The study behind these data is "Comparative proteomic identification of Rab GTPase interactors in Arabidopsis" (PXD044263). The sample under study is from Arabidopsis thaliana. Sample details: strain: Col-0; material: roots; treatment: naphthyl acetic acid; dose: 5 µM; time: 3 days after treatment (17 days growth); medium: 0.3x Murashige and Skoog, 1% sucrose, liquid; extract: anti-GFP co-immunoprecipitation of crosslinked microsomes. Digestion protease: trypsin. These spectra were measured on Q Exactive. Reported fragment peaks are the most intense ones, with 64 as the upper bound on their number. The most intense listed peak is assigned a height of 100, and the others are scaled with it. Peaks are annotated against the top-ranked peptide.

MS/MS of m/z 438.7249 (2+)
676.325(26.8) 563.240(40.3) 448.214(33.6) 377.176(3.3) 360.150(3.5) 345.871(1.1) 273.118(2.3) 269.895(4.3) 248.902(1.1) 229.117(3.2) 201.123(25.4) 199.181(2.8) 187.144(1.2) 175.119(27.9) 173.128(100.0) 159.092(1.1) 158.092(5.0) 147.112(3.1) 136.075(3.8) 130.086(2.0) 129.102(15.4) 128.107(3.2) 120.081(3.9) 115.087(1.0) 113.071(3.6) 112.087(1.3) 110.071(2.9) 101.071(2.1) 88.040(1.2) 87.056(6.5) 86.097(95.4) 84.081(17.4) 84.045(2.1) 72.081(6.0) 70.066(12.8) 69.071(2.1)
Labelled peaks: 175.119 = y1; 377.176 = y3; 448.214 = y4; 563.240 = y5; 676.325 = y6; 201.123 = b2; 158.092 = y1-NH3; 273.118 = y2-NH3; 360.150 = y3-NH3; 173.128 = a2; 229.117 = internal ID; 86.097 = imm L/I; 88.040 = imm D; 112.087 = imm R-NH3
Candidates, best first:
- SLIDASDR: 0.99
Modified residues: none
Error: +0.4 ppm
Cleavages seen: 5 of 7
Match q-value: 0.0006
Order taken from the database: S1-L2, S6-D7